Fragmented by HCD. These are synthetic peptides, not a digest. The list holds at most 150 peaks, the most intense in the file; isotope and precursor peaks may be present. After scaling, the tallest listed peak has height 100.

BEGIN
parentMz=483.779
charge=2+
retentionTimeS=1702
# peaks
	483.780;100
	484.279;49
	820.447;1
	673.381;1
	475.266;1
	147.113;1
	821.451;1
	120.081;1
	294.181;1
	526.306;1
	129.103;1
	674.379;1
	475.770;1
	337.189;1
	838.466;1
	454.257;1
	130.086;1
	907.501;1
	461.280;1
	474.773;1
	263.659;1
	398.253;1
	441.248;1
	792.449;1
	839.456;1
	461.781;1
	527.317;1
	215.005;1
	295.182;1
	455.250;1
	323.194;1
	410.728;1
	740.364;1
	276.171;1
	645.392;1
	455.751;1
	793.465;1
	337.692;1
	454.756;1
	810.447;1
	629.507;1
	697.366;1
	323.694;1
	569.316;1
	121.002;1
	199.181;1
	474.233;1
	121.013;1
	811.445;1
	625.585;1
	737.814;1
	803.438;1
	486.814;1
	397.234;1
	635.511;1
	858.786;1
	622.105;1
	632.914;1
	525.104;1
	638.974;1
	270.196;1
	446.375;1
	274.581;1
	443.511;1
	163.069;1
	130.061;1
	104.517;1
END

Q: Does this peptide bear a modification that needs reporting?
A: Modifications to report: none.

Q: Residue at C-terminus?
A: Lysine, written K.

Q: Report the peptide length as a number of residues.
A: The peptide has 7 residues.

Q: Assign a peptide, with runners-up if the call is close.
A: RLQQFFK
ID confidence: very strong, 99%

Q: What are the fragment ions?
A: 483.780 [precursor²⁺]; 484.279 [precursor²⁺ M+1]; 820.447 [b6]; 673.381 [b5]; 475.266 [precursor-NH3²⁺]; 147.113 [y1]; 821.451 [b6 M+1]; 120.081 [F immonium]; 294.181 [y2]; 526.306 [b4]; 129.103 [y1-H2O]; 674.379 [b5 M+1]; 475.770 [precursor-NH3²⁺ M+1]; 337.189 [b5²⁺]; 130.086 [y1-NH3]; 474.773 [precursor-H2O²⁺]; 263.659 [b4²⁺]; 398.253 [b3]; 441.248 [y3]; 792.449 [a6]; 295.182 [y2 M+1]; 410.728 [b6²⁺]; 276.171 [y2-H2O]; 337.692 [b5²⁺ M+1]; 810.447 [y6]; 697.366 [y5]; 569.316 [y4]; 811.445 [y6 M+1]; 270.196 [b2]

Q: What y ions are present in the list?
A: y1, y2, y3, y4, y5 and y6.

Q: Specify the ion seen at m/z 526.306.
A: m/z 526.306 represents b4, namely the first 4 residues (RLQQ), charge 1+.

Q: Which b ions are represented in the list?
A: b2, b3, b4, b5 and b6.